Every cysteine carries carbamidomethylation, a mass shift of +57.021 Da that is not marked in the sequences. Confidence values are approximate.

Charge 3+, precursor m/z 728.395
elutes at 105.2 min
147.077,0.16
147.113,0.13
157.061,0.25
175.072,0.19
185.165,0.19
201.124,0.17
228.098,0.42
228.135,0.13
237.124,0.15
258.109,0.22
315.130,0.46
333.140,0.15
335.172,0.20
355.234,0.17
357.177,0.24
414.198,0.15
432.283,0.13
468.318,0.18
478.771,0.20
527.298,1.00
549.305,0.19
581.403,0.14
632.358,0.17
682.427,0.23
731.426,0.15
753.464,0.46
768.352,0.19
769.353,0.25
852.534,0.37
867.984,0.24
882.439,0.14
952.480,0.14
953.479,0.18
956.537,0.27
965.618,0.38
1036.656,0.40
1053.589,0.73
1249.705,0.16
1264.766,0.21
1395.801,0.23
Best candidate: SSASVQEVMDLALVAHLATLK - high
PTMs: none
Molecular formula: C95H163N25O31S
Calculated monoisotopic mass: 2182.1668 Da
Intensity explained: 53%
Bond coverage: 11 of 20
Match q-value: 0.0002
Specificity: one end was not made by the enzyme
Order not fixed by the main ion series: A3-S4, V5-V8, D10-L11, H16-L17, A18-L20
Fragment matches: [(147.11, "y(1) +K"), (432.28, "y(4) +ATL"), (682.43, "y(6) +HL"), (753.46, "y(7) +A"), (852.53, "y(8) +V"), (965.62, "y(9) +L"), (1036.66, "y(10) +A"), (1264.77, "y(12) +DL"), (1395.80, "y(13) +M"), (175.07, "b(2) +SS"), (333.14, "b(4) +AS"), (867.98, "y(16)-NH3²⁺"), (157.06, "b(2)-H2O"), (228.10, "b(3)-H2O"), (315.13, "b(4)-H2O"), (414.20, "b(5)-H2O"), (147.08, "a(2)"), (228.14, "VQ internal"), (258.11, "QE internal"), (355.23, "ALVA internal"), (357.18, "VQE internal")]

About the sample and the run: Organism(s): Moorella thermoacetica ATCC 39073. Sample details: strain: ATCC 39073. The digestion used trypsin. Spectra were acquired by HCD fragmentation; the instrument was Orbitrap Fusion Lumos.